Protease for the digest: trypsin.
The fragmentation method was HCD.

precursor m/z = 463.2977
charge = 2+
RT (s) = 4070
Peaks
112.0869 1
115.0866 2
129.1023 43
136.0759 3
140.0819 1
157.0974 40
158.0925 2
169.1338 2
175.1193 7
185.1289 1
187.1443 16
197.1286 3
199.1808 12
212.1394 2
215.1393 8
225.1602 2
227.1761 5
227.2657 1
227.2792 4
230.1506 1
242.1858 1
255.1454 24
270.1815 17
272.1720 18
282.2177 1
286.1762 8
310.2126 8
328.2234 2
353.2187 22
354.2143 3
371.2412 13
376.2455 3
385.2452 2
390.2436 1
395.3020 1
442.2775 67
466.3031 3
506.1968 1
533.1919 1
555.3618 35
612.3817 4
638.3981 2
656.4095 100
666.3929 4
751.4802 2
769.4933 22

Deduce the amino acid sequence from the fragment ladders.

The neutral mass calculated from the precursor m/z 463.2977 and charge 2+ is 924.581 Da.

y series, C-terminal residue first, counted from water plus a proton (19.018):
y1 175.1193: +156.1015 = R
y2 272.1720: +97.0527 = P
y3 371.2412: +99.0692 = V
y4 442.2775: +71.0363 = A
y5 555.3618: +113.0843 = L/I
y6 656.4095: +101.0477 = T
y7 769.4933: +113.0838 = L/I
Interval from the last y ion to the full peptide (MH+): 156.09 = a gap, perhaps R, or G + V

b ladder, starting at 1.007 for a proton, read from the N-terminus:
b 157.0974: +156.0901 = a gap, perhaps R, or G + V
b 270.1815: +113.0841 = L/I

What the steps support is [156.0901]LTLAVPR; they leave the rest open. L is written for L/I.

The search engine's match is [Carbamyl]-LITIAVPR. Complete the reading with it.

156.0901 Da is [Carbamyl]-L, whose residues add up to 156.090.
Whole peptide: calculated 924.576 Da, measured 924.581.

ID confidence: fairly confident, 85%
Interpreted peaks: 656.4095 y6 | 442.2775 y4 | 129.1023 a1 | 157.0974 b1 | 555.3618 y5 | 255.1454 y2-NH3 | 769.4933 y7 | 353.2187 b3-H2O | 272.1720 y2 | 270.1815 b2 | 187.1443 internal-IT-CO | 371.2412 y3 | 310.2126 internal-ITI-H2O | 286.1762 internal-TIA | 215.1393 internal-IT | 175.1193 y1 | 197.1286 internal-VP | 354.2143 y3-NH3 | 466.3031 b4-H2O | 376.2455 y7-H2O++ | 385.2452 internal-TIAV | 638.3981 y6-H2O | 328.2234 internal-ITI | 158.0925 y1-NH3 | 169.1338 internal-VP-CO | 112.0869 imm(R-NH3) | 185.1289 internal-IA | 242.1858 a2